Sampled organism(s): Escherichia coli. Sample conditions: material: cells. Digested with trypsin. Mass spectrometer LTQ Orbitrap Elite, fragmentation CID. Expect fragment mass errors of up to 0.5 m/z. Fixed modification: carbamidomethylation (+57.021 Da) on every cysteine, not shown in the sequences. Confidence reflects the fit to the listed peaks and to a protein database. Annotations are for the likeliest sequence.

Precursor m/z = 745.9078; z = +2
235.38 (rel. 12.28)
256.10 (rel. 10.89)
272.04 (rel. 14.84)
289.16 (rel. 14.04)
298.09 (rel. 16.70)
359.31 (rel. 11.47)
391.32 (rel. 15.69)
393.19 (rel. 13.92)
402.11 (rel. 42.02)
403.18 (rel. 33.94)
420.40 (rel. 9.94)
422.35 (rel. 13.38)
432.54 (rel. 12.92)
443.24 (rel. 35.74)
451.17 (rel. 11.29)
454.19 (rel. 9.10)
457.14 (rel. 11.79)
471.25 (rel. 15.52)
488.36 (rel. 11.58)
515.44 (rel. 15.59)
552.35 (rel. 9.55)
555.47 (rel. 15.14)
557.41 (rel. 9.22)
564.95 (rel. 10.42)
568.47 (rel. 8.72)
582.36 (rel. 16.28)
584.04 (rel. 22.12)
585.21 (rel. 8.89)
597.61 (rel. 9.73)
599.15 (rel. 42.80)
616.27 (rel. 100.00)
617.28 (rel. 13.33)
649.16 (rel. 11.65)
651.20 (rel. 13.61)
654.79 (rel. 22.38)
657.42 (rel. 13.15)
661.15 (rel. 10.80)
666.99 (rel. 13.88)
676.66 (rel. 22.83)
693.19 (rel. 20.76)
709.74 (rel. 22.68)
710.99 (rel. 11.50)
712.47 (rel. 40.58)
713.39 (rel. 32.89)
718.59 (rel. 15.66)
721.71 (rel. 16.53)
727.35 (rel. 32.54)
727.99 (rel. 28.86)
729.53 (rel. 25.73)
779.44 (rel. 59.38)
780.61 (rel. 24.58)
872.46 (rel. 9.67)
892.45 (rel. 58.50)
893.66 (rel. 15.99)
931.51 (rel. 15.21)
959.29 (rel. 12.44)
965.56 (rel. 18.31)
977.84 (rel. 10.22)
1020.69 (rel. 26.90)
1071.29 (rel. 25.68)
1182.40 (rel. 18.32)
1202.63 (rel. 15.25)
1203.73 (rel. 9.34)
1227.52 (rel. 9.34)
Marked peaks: 616.27 y5 | 779.44 y6 | 892.45 y7 | 599.15 b5 | 402.11 y3 | 712.47 b6 | 443.24 a4 | 1020.69 y8 | 780.61 y6+i | 515.44 y4 | 471.25 b4 | 1202.63 b10 | 272.04 y2-17 | 289.16 y2 | 617.28 y5+i | 959.29 b8-17 | 1203.73 b10+i | 454.19 b4-17
Candidate: [Gln->pyro-Glu]-QPVYQLYTLLNR
P(correct): 0.99
PTMs: cyclisation to pyroglutamate on the N-terminus
Monoisotopic mass: 1489.7929 Da
Explained intensity: 43%
Organism: Escherichia coli
Order not shown by the fragments: Q1-Y4, N11-R12